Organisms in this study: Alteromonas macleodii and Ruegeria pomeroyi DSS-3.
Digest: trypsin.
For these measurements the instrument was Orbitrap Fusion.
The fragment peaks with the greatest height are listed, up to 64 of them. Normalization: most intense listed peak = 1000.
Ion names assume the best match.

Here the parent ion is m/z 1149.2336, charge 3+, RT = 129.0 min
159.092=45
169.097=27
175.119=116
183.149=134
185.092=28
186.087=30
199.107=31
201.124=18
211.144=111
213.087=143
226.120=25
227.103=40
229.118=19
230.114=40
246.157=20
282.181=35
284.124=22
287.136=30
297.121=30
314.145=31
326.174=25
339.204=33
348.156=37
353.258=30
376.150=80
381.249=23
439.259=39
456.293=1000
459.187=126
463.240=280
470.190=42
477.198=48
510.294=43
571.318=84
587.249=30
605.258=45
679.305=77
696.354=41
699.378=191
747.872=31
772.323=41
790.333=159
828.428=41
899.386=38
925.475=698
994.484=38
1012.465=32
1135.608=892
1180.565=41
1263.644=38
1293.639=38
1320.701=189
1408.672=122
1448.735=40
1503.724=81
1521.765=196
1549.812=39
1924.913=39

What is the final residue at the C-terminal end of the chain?
R (arginine).

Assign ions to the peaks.
mz,ion
175.119,y1
246.157,y2
456.293,y4
571.318,y5
699.378,y7
828.428,y8
925.475,y9
463.240,y9++
1135.608,y11
1320.701,y13
1448.735,y14
1549.812,y15
169.097,b2
282.181,b3
381.249,b4
510.294,b5
696.354,b7
994.484,b11
1180.565,b12
1293.639,b13
1408.672,b14
1521.765,b15
439.259,y4-NH3
353.258,a4
183.149,PL-CO internal
185.092,PS internal
186.087,QG internal
199.107,PE-CO internal
201.124,VE-CO internal
211.144,PL internal
213.087,PD internal
226.120,QP internal
227.103,PE internal
229.118,VE internal
230.114,TQ internal
284.124,EGP internal
287.136,TQG internal
314.145,QGQ internal
339.204,QPL internal
376.150,PDY internal
470.190,PEGAD internal
477.198,PDYT internal
605.258,PDYTQ internal
159.092,immonium W

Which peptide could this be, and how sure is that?
APLVEGEGPSGWLDLPDYTQGQPLPEGADPLAR (near certain)

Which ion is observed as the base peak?
At m/z 456.293 the ion is y4, which denotes the last 4 residues (PLAR), charge 1+.

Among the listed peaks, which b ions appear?
b2, b3, b4, b5, b7, b11, b12, b13, b14 and b15.

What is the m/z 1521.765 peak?
The signal at m/z 1521.765 corresponds to b15, namely the first 15 residues (APLVEGEGPSGWLDL), charge 1+.